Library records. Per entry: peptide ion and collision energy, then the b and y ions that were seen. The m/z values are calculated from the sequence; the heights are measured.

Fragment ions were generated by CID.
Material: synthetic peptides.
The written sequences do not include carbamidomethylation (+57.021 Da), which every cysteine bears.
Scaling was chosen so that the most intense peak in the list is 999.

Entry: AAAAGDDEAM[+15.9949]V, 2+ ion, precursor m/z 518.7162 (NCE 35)
1. [919.346,999] = b10
2. [772.311,354] = b9
3. [457.204,229] = b6
4. [752.277,229] = y7
5. [580.228,208] = y5
6. [823.314,208] = y8
7. [265.122,167] = y2
8. [701.274,146] = b8
9. [336.159,125] = y3
10. [214.119,104] = b3
11. [285.156,104] = b4
12. [465.201,104] = y4
13. [572.231,62] = b7
14. [695.255,62] = y6
15. [342.177,42] = b5
16. [894.351,42] = y9

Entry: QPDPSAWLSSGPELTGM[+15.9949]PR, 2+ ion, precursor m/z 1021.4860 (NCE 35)
1. [1147.541,999] = y11
2. [1260.625,669] = y12
3. [973.477,529] = y9
4. [1060.509,460] = y10
5. [1446.705,400] = y13
6. [916.456,330] = y8
7. [957.457,280] = y18^2
8. [577.276,220] = y5
9. [851.417,210] = y16^2
10. [1701.827,170] = y16
11. [476.229,150] = y4
12. [690.360,130] = y6
13. [1517.742,130] = y14
14. [1770.800,120] = b17
15. [895.431,80] = b8
16. [819.403,60] = y7
17. [782.347,40] = b7
18. [982.463,40] = b9
19. [1069.495,40] = b10
20. [419.207,30] = y3
21. [1126.516,30] = b11
22. [723.856,20] = y13^2
23. [908.930,20] = y17^2
24. [1352.612,20] = b13
25. [1465.696,20] = b14
26. [1816.853,20] = y17
27. [1604.774,10] = y15
28. [1867.853,10] = b18

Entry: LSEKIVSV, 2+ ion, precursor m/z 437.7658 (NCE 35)
1. [670.413,999] = b6
2. [674.408,849] = y6
3. [205.118,609] = y2
4. [757.445,480] = b7
5. [761.440,350] = y7
6. [201.123,320] = b2
7. [379.226,190] = b7^2
8. [571.345,160] = b5
9. [545.366,150] = y5
10. [304.187,90] = y3
11. [458.261,50] = b4
12. [381.224,30] = y7^2
13. [417.271,30] = y4
14. [330.166,20] = b3
15. [335.710,20] = b6^2
16. [337.708,20] = y6^2

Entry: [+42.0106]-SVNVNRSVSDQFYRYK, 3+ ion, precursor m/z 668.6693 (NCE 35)
1. [831.423,999] = y13^2
2. [888.445,909] = y14^2
3. [781.889,629] = y12^2
4. [629.341,340] = y4
5. [776.409,300] = y5
6. [452.737,230] = y6^2
7. [553.767,220] = y8^2
8. [929.448,220] = b15^2
9. [1100.533,190] = b10
10. [847.916,180] = b14^2
11. [898.474,180] = b8
12. [1106.526,130] = y8
13. [343.161,120] = b3
14. [904.468,120] = y6
15. [442.230,110] = b4
16. [646.817,110] = y10^2
17. [799.406,100] = b7
18. [510.251,90] = y7^2
19. [985.506,90] = b9
20. [466.277,80] = y3
21. [315.174,70] = y4^2
22. [688.334,60] = b12^2
23. [1019.495,60] = y7
24. [1228.592,60] = b11
25. [229.118,50] = b2
26. [550.770,50] = b10^2
27. [556.273,50] = b5
28. [603.301,50] = y9^2
29. [614.799,50] = b11^2
30. [769.865,50] = b13^2
31. [310.176,40] = y2
32. [388.708,40] = y5^2
33. [493.257,30] = b9^2
34. [712.374,30] = b6
35. [724.868,30] = y11^2
36. [356.690,20] = b6^2
37. [449.741,20] = b8^2
38. [400.206,10] = b7^2

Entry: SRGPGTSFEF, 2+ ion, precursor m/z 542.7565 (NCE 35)
1. [460.217,999] = b9^2
2. [790.384,559] = b8
3. [919.427,430] = b9
4. [442.197,260] = y3
5. [556.284,230] = b6
6. [643.316,190] = b7
7. [166.086,140] = y1
8. [295.129,120] = y2
9. [841.373,110] = y8
10. [529.229,90] = y4
11. [244.140,70] = b2
12. [395.696,70] = b8^2
13. [499.241,60] = y9^2
14. [455.236,40] = b5
15. [301.162,20] = b3
16. [630.277,20] = y5
17. [784.351,20] = y7
18. [398.215,10] = b4

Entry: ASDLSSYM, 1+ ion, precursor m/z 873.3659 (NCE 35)
1. [724.315,999] = b7
2. [561.251,166] = b6
3. [474.219,94] = b5
4. [487.186,73] = y4
5. [387.187,42] = b4
6. [600.270,42] = y5
7. [715.297,42] = y6
8. [313.122,21] = y2

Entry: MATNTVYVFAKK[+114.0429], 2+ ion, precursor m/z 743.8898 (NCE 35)
1. [869.488,999] = y6
2. [607.356,539] = y4
3. [706.425,430] = y5
4. [968.556,270] = y7
5. [389.251,190] = y2
6. [261.156,180] = y1
7. [642.851,180] = y10^2
8. [460.288,170] = y3
9. [678.370,130] = y11^2
10. [1069.604,130] = y8
11. [618.292,120] = b6
12. [880.423,80] = b8
13. [519.223,60] = b5
14. [613.816,60] = b11^2
15. [781.355,60] = b7
16. [1226.624,60] = b11
17. [418.175,50] = b4
18. [1098.529,50] = b10
19. [592.327,40] = y9^2
20. [535.306,30] = y8^2
21. [1027.492,30] = b9
22. [1183.647,30] = y9
23. [304.133,20] = b3
24. [435.248,20] = y6^2
25. [484.782,20] = y7^2
26. [1284.695,20] = y10

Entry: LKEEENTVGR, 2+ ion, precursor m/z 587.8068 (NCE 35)
1. [933.427,999] = y8
2. [531.265,460] = y9^2
3. [804.385,320] = y7
4. [546.299,190] = y5
5. [675.342,180] = y6
6. [242.186,160] = b2
7. [371.229,140] = b3
8. [432.257,100] = y4
9. [232.140,60] = y2
10. [500.271,60] = b4
11. [331.209,50] = y3
12. [629.314,50] = b5
13. [943.473,50] = b8
14. [402.696,30] = y7^2
15. [743.357,30] = b6
16. [844.405,30] = b7
17. [1000.495,30] = b9
18. [175.119,20] = y1
19. [372.182,10] = b6^2

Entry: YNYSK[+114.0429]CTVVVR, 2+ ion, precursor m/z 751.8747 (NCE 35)
1. [733.403,999] = y6
2. [613.322,719] = y9^2
3. [1062.572,420] = y8
4. [373.256,270] = y3
5. [975.540,200] = y7
6. [1130.494,170] = b8
7. [573.372,160] = y5
8. [278.114,150] = b2
9. [1225.636,150] = y9
10. [670.343,140] = y10^2
11. [1328.630,140] = b10
12. [274.187,120] = y2
13. [472.324,100] = y4
14. [441.177,90] = b3
15. [531.790,90] = y8^2
16. [770.347,90] = b5
17. [1229.562,90] = b9
18. [488.274,80] = y7^2
19. [664.819,60] = b10^2
20. [930.377,50] = b6
21. [1031.425,40] = b7
22. [528.209,30] = b4
23. [465.692,10] = b6^2
24. [516.216,10] = b7^2

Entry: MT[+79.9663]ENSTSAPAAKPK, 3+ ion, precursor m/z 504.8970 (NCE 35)
1. [306.197,999] = y6^2
2. [611.388,949] = y6
3. [643.179,380] = b5
4. [691.322,290] = y13^2
5. [600.815,170] = y12^2
6. [443.298,150] = y4
7. [479.272,140] = y10^2
8. [341.716,130] = y7^2
9. [514.335,110] = y5
10. [769.457,110] = y8
11. [385.232,80] = y8^2
12. [536.293,80] = y11^2
13. [682.425,80] = y7
14. [244.166,50] = y2
15. [372.261,50] = y3
16. [683.789,40] = b13^2
17. [313.062,30] = b2
18. [435.756,30] = y9^2
19. [442.104,30] = b3
20. [831.259,30] = b7
21. [556.147,20] = b4
22. [902.296,20] = b8
23. [635.263,10] = b12^2

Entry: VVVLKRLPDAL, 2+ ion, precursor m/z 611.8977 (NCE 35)
1. [512.829,999] = y9^2
2. [510.832,490] = b9^2
3. [812.499,430] = y7
4. [925.583,320] = y8
5. [684.404,270] = y6
6. [808.577,260] = b7
7. [1024.651,250] = y9
8. [463.295,180] = y8^2
9. [546.350,180] = b10^2
10. [562.364,150] = y10^2
11. [199.144,130] = b2
12. [298.213,130] = b3
13. [415.219,130] = y4
14. [695.493,110] = b6
15. [411.297,100] = b4
16. [528.303,90] = y5
17. [406.753,40] = y7^2
18. [539.392,30] = b5
19. [453.318,20] = b8^2
20. [1020.656,10] = b9